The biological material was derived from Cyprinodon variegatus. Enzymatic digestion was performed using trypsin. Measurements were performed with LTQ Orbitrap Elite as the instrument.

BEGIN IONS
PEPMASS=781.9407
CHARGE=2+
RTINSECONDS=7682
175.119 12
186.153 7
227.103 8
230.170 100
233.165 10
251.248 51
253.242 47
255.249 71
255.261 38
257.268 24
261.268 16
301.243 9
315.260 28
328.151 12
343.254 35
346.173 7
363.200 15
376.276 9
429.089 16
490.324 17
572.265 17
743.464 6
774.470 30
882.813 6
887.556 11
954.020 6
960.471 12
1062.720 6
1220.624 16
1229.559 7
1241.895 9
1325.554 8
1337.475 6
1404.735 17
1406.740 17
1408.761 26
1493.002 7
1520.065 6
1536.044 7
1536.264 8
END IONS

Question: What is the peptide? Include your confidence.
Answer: (+229.16)-IFIGNLSPETSR - 0.99

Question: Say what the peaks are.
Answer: whole tag 230.170 | b1 343.254 | b5 774.470 | a1 315.260 | b2 490.324 | y5-NH3 572.265 | y11 1220.624 | y3 363.200 | y9 960.471 | int PET 328.151 | y1 175.119 | b6 887.556 | y3-NH3 346.173

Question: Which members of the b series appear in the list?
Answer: b1, b2, b5 and b6.

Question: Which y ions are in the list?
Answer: y1, y3, y9 and y11.

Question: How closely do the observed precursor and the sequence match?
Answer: Expected m/z 781.9406; deviation +0.1 ppm.

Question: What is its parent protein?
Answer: RNA binding motif protein 4.3 (A0A3Q2CN38), residues 4 to 15.